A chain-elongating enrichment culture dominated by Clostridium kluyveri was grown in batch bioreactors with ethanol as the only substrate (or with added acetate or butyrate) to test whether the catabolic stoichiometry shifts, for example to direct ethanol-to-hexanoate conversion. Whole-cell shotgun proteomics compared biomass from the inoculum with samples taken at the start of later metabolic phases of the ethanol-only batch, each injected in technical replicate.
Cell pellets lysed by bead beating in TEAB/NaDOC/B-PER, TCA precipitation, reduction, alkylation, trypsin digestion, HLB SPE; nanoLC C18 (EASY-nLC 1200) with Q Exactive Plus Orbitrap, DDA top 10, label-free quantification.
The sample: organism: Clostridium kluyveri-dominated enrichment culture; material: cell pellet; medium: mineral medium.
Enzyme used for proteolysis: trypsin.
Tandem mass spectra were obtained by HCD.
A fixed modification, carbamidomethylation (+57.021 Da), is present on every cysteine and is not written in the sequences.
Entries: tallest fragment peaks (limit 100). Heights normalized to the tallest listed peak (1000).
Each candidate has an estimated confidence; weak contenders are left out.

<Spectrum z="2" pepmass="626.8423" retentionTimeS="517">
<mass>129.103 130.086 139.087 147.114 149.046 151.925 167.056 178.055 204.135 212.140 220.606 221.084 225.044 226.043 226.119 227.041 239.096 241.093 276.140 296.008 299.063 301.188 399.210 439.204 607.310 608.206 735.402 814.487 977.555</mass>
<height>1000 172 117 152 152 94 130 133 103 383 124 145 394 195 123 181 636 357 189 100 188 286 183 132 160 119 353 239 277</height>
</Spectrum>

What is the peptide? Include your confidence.
#1 M(+15.99)KYTIGNKPGK, probability 0.99

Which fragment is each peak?
129.103: y1-H2O | 130.086: y1-NH3 | 147.114: y1 | 204.135: y2 | 212.140: b2-CH4SO | 276.140: b2 | 301.188: y3 | 439.204: b3 | 814.487: y8 | 977.555: y9